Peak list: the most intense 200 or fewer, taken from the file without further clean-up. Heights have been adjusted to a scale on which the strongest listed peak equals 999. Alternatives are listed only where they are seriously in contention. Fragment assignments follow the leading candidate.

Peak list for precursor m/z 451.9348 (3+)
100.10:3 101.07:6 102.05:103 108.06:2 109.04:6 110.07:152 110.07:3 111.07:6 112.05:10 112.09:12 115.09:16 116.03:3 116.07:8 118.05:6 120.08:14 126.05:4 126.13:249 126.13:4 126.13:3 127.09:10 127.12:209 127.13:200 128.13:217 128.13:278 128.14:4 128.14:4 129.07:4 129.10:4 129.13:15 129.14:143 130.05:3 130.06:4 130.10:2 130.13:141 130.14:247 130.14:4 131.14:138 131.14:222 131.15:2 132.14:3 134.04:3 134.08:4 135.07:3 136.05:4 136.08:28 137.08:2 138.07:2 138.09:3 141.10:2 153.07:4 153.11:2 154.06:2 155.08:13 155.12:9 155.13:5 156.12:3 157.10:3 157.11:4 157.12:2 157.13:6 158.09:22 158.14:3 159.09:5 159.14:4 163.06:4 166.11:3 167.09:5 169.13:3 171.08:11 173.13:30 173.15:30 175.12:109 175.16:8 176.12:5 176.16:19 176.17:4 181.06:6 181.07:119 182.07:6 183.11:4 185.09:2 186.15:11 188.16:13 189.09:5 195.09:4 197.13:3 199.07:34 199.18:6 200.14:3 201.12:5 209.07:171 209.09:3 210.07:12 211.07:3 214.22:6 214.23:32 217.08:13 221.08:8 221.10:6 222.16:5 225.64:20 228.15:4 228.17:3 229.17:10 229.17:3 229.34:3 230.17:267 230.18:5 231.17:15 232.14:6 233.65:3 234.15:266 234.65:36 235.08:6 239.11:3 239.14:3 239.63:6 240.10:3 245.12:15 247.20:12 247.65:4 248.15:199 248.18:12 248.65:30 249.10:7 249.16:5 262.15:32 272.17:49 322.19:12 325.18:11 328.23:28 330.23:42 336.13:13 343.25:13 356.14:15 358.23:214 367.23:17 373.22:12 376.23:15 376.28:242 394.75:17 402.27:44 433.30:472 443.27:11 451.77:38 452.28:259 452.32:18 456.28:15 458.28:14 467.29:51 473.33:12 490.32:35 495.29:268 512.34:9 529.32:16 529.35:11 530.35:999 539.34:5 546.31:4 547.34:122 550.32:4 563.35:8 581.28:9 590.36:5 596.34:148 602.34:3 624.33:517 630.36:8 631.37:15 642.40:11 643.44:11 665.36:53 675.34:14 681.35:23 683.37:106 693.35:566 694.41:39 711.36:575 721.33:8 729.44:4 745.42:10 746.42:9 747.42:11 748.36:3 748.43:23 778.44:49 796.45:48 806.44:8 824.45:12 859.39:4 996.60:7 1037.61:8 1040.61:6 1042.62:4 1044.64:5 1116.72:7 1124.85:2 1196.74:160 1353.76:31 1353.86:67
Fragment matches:
- 376.28: y(1)
- 433.30: y(2)
- 530.35: y(3)
- 643.44: y(4)
- 358.23: b(1)
- 495.29: b(2)
- 248.15: b(2)++
- 624.33: b(3)
- 711.36: b(4)
- 824.45: b(5)
- 512.34: y(3)-H2O
- 239.14: b(2)-H2O++
- 239.63: b(2)-NH3++
- 693.35: b(4)-H2O
- 806.44: b(5)-H2O
- 330.23: a(1)
- 467.29: a(2)
- 596.34: a(3)
- 683.37: a(4)
- 796.45: a(5)
- 127.09: internal PG-CO
- 155.08: internal PG
- 173.13: internal SI-CO
- 183.11: internal SI-H2O
- 189.09: internal ES-CO
- 199.07: internal ES-H2O
- 201.12: internal SI
- 217.08: internal ES
- 101.07: imm Q
- 102.05: imm E
- 110.07: imm H
- 230.17: tag ion
- 126.13: reporter
- 126.13: reporter
- 126.13: reporter
- 127.12: reporter
- 127.13: reporter
- 128.13: reporter
- 128.13: reporter
- 128.14: reporter
- 128.14: reporter
- 129.13: reporter
- 129.14: reporter
- 130.13: reporter
- 130.14: reporter
- 130.14: reporter
- 131.14: reporter
- 131.14: reporter
- 131.15: reporter
- 111.07: imm H isotope
- 132.14: reporter isotope
- 231.17: tag ion isotope
- 248.65: b(2)++ isotope
Sequences that fit:
#1 (tmt)-QHESIPGK(tmt) (confidence 0.99)
Calculated mass: 1352.7818 Da
Matched intensity: 73%
Bond coverage: 7 of 7
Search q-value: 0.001
Protein: Immortalization up-regulated protein (IMUP, Q9GZP8)
Residues: 75-82
Taxon: Homo sapiens
Precursor neutral mass: 1352.783 Da
Residues the ladder does not order: none

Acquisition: Material from Homo sapiens was analysed. The sample: material: esophageal biopsy; multiplexed: Barrett's esophagus, paired adjacent normal and non-Barrett's control biopsies. The protein sample was treated with trypsin for digestion. Data were collected on Q Exactive HF-X. Processing: isotope clusters collapsed and converted to charge 1; other peaks left as measured.